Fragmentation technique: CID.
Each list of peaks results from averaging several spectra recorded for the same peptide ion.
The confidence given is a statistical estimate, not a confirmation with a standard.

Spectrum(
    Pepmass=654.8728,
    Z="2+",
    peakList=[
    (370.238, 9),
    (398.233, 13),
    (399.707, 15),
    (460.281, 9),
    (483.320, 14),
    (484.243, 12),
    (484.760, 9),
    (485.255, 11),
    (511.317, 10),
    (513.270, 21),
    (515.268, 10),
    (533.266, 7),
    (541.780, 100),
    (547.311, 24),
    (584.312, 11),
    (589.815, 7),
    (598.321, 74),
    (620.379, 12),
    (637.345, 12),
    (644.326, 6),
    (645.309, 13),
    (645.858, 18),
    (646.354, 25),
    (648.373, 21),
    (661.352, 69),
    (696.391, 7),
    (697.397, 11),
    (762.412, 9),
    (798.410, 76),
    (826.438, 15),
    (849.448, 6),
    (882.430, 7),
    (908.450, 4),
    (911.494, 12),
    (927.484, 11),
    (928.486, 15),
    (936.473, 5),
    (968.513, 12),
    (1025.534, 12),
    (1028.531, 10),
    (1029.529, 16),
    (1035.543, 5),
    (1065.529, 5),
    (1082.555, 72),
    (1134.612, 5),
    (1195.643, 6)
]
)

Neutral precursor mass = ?
Result 1307.731 Da; calc: (m/z − 1.00728) × 2.

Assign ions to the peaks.
y4	460.281
y5	547.311
y6	661.352
y7	798.410
y7++	399.707
y8	911.494
y9	968.513
y9++	484.760
y10	1025.534
y10++	513.270
y11	1082.555
y11++	541.780
y12	1195.643
y12++	598.321
b5	398.233
b6	511.317
b7	648.373
b8	762.412
b9	849.448
b10	936.473
b11	1035.543
b12	1134.612
y6-NH3	644.326
y11-NH3	1065.529
y11-NH3++	533.266
a5	370.238
a6	483.320
a7	620.379
precursor-H2O++	645.858
precursor-NH3++	646.354

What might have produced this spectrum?
LLGGGLHNSSVVR
Confidence: 99%
Alternative assignments: none found

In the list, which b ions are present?
b5, b6, b7, b8, b9, b10, b11 and b12.

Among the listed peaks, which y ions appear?
y4, y5, y6, y7, y8, y9, y10, y11 and y12.